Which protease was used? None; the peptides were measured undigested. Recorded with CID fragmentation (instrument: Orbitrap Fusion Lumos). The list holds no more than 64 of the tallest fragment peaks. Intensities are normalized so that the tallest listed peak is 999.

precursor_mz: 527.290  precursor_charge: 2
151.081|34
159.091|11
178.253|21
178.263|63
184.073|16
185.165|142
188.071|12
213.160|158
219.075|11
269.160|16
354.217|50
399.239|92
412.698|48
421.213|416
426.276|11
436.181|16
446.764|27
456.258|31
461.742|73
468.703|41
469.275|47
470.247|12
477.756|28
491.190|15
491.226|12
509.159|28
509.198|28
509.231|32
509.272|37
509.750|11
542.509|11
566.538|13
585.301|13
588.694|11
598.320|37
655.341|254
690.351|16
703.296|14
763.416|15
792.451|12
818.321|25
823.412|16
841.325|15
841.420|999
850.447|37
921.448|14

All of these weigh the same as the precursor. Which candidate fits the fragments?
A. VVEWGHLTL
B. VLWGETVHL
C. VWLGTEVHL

B

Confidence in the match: secure, 99%
Peak identities:
269.160,y2
469.275,y4
598.320,y5
655.341,y6
841.420,y7
421.213,y7++
477.756,y8++
213.160,b2
399.239,b3
456.258,b4
585.301,b5
461.742,b8++
823.412,y7-H2O
185.165,a2
159.091,immonium W